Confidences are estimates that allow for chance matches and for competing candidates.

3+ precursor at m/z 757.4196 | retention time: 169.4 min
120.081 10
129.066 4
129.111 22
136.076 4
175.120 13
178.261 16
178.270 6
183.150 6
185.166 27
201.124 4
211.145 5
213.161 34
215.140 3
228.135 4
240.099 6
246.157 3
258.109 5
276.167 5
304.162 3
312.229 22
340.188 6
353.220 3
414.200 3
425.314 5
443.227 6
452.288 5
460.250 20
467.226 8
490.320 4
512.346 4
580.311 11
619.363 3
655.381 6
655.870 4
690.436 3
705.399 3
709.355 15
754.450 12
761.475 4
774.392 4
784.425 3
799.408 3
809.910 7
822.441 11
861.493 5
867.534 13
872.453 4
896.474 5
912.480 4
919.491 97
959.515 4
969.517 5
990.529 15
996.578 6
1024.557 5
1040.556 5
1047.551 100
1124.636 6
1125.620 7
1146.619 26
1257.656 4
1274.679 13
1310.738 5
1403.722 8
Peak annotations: 129.066 = int AG; 136.076 = imm. Y; 175.120 = y1+; 183.150 = int PL-CO; 185.166 = a2+; 201.124 = int LS; 211.145 = int PL; 213.161 = b2+; 228.135 = int NI; 240.099 = int EQ-H2O; 258.109 = int EQ; 304.162 = y2+; 312.229 = b3+; 340.188 = int PLE; 414.200 = int GNIE; 425.314 = b4+; 460.250 = y7++; 467.226 = y3+; 512.346 = b5+; 580.311 = y4+; 709.355 = y5+; 754.450 = b8+; 822.441 = y6+; 867.534 = b9+; 919.491 = y7+; 990.529 = y8+; 996.578 = b10+; 1047.551 = y9+; 1124.636 = b11+; 1146.619 = y10+; 1257.656 = y11-NH3+; 1274.679 = y11+; 1403.722 = y12+
Proposed peptide: IVVLSAGNIEQVGAPLELYER
ID confidence: very high, 99%
Mods: none; Molecular formula: C102H168N26O32; Precursor mass error: +2.3 ppm; Bonds covered: 17 of 20; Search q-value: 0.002; Protein match: Alpha-glucoside ABC transporter, ATP-binding protein (aglK, Q2KCC0); Taxon: Rhizobium etli; Measured neutral mass: 2269.237 Da; Stretches of unproven order: I1-V2, A6-N8

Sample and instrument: Source species: Rhizobium etli CFN 42. Cells lysed in urea/CHAPS, reduced, alkylated with IAA, ethanol-precipitated, lysines chemically acetylated, trypsin-digested, SDC removed; nano-LC-MS/MS on Orbitrap, MaxQuant label-free identification. Conditions of this sample: strain: CFN42; material: free-living cells; setting: free-living culture; time: 6 h growth; medium: minimal medium with ammonium chloride and succinate. Cleaved with trypsin. Spectra from LTQ, fragmentation method HCD.